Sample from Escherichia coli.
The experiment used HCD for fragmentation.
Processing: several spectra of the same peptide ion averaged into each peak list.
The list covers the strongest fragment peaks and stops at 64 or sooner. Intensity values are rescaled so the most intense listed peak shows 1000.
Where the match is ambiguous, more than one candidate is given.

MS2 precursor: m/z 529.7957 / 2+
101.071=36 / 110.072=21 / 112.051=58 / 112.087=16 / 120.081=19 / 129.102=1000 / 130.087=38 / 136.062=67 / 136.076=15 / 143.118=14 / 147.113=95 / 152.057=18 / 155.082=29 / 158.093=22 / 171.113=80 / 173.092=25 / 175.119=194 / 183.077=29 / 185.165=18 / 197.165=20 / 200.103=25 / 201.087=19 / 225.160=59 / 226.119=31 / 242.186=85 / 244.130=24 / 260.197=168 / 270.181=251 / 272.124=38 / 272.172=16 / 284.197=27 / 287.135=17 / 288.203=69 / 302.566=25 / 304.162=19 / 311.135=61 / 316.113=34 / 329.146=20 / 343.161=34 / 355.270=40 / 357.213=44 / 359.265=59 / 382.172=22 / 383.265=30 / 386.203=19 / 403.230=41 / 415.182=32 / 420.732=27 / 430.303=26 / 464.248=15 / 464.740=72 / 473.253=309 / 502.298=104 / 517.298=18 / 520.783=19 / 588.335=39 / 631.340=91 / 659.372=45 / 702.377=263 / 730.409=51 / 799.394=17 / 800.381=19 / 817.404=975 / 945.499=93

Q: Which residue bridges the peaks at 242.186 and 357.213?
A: The residue matching the gap of 115.027 is aspartate (D), residue mass 115.027.

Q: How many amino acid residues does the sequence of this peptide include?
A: Peptide length = 9 residues.

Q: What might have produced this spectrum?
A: IKDAEVVER (very strong, 99%)

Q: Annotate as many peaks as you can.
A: 175.12: y1 +R, 304.16: y2 +E, 403.23: y3 +V, 502.30: y4 +V, 631.34: y5 +E, 702.38: y6 +A, 817.40: y7 +D, 945.50: y8 +K, 473.25: y8++, 242.19: b2 +IK, 357.21: b3 +D, 158.09: y1-NH3, 287.14: y2-NH3, 386.20: y3-NH3, 799.39: y7-H2O, 800.38: y7-NH3, 464.25: y8-H2O++, 464.74: y8-NH3++, 225.16: b2-NH3, 173.09: AE-CO internal, 183.08: AE-H2O internal, 201.09: AE internal, 244.13: KD internal, 316.11: DAE internal, 415.18: DAEV internal, 112.09: immonium R-NH3

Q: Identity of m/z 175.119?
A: The peak at m/z 175.119 belongs to y1, i.e. the last residue (R), charge 1+.

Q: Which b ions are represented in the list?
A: b2 and b3.

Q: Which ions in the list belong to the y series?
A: y1, y2, y3, y4, y5, y6, y7 and y8.